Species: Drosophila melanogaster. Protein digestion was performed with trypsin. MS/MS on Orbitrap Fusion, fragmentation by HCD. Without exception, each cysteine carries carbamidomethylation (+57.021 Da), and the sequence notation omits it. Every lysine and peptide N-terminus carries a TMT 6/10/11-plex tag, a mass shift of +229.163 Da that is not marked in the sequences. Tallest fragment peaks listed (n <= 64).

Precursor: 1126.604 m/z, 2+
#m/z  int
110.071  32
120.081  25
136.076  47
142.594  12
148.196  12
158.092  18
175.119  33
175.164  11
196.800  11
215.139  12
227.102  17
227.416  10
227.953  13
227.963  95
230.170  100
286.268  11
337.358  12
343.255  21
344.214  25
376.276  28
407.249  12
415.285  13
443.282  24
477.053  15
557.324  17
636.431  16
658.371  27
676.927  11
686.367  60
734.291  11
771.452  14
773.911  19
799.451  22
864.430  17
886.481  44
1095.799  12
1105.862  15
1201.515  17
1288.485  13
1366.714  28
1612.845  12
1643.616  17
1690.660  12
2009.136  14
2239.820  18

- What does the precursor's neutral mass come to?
  First m/z − 1.00728, then × 2: 2251.193 Da.

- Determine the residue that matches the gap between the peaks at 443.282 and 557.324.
  The step is 114.042; asparagine (N) has residue mass 114.043 and matches it.

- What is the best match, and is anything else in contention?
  {"NVNEISPQEFNDLFK": "firm"}

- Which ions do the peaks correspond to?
  376.276 y1 +K, 636.431 y3 +LF, 1366.714 y9, 344.214 b1 +N, 443.282 b2 +V, 557.324 b3 +N, 686.367 b4 +E, 799.451 b5 +I, 886.481 b6 +S, 415.285 a2, 658.371 a4, 771.452 a5, 120.081 Imm-F, 230.170 whole tag

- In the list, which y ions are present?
  y1, y3 and y9.

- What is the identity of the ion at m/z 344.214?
  The peak at m/z 344.214 is b1: the first residue (N), charge 1+.